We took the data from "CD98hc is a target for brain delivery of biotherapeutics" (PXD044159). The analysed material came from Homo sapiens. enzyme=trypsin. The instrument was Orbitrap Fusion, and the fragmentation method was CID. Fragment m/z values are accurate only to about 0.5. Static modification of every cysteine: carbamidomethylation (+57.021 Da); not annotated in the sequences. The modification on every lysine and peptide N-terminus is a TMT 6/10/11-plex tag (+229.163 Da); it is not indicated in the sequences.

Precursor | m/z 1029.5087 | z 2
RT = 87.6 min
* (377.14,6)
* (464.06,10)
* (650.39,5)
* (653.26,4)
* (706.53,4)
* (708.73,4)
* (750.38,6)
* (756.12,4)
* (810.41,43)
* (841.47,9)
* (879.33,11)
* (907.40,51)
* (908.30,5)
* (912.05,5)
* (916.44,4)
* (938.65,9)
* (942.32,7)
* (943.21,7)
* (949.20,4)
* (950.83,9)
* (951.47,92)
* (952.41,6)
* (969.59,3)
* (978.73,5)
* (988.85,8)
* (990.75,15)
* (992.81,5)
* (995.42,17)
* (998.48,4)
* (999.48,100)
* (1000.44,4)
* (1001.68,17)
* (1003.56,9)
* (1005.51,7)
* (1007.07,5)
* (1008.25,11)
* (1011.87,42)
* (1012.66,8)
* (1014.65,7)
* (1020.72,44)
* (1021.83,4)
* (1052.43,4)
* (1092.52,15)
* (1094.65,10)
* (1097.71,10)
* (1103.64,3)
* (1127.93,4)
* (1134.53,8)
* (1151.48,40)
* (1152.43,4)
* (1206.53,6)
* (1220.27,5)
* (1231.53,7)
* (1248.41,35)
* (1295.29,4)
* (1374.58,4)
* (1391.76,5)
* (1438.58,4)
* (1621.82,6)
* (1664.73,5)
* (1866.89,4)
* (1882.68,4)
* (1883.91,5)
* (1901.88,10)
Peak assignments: 377.14 b1 | 464.06 b2 | 650.39 b3 | 750.38 a5 | 810.41 y8 | 841.47 y16++ | 879.33 a6 | 907.40 b6 | 908.30 b6 isotope | 1020.72 parent-H2O++ | 1092.52 b8 | 1094.65 y10 | 1134.53 y11-NH3 | 1151.48 y11 | 1152.43 y11 isotope | 1231.53 b9-NH3 | 1248.41 b9 | 1374.58 a11 | 1664.73 y16-NH3 | 1866.89 b16-NH3 | 1883.91 b16
Proposed sequence: FSWGAEGQRPGFGYGGR, probability 0.99
Formula: C91[13C]4H133N26[15N]O25
Theoretical neutral mass: 2057.0070 Da
Precursor error: -2.0 ppm
Matched intensity: 40%
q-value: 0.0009
Protein: Myelin basic protein (MBP, P02686)
Neutral mass: 2057.003 Da
Stretches of unproven order: G4-E6, P10-G16